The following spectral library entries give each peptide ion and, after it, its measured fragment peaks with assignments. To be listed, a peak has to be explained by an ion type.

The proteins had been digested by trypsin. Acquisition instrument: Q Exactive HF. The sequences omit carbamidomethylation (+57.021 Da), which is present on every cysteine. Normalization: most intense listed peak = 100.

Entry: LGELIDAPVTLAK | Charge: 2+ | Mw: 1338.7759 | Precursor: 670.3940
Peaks
143.12 / 2% a2
147.11 / 2% y1
171.11 / 34% b2
187.07 / 9% GE internal
197.13 / 5% PV internal
201.12 / 2% y2-NH3
215.14 / 12% TL internal
243.13 / 15% EL internal
272.16 / 5% a3
300.15 / 100% b3
331.23 / 2% y3
385.24 / 17% a4
413.24 / 33% b4
432.28 / 13% y4
628.40 / 32% y6
699.44 / 29% y7
814.46 / 79% y8
927.55 / 45% y9
1040.63 / 14% y10
Certainty: secure, 99%